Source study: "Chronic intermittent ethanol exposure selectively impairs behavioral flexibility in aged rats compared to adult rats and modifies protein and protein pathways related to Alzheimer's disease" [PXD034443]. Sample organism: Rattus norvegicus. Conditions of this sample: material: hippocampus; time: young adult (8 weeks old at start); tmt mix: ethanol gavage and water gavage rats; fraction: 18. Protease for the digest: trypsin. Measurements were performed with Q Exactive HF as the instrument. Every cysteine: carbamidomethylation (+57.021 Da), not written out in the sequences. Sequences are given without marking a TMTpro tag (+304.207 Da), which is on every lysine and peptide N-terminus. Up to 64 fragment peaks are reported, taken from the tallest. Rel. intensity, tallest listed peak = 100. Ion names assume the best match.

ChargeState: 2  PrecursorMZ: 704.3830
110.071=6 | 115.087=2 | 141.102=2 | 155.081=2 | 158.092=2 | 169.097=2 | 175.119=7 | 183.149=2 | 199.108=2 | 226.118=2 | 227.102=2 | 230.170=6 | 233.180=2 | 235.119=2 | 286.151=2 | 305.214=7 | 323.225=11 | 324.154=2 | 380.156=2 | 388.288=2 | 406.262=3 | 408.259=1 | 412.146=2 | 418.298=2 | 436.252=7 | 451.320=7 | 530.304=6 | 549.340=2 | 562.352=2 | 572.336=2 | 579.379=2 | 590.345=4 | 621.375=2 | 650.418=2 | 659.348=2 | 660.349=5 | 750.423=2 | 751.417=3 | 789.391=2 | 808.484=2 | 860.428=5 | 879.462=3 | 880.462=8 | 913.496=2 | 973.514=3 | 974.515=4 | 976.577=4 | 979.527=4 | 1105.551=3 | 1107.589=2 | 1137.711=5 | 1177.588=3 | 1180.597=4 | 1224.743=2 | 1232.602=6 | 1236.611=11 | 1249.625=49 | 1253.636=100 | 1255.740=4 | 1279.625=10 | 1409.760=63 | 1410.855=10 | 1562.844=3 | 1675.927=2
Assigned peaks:
175.119,y1
530.304,y4
659.348,y5
436.252,b1
549.340,b2
158.092,y1-NH3
286.151,y2-NH3
408.259,a1
305.214,tag ion
Ranked matches:
1) MIAEEVQQR, 0.90
Mods: only the fixed ones; Formula: C53[13C]7H103N15[15N]2O19S; Mass error: +0.1 ppm; Bonds covered: 5 of 8; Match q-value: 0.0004; Protein match: L-2-hydroxyglutarate dehydrogenase, mitochondrial (L2hgdh, D3ZVS2); Location: 460-468; Species: Rattus norvegicus; Neutral mass: 1406.751 Da; Order not fixed by the main ion series: A3-E4, V6-Q8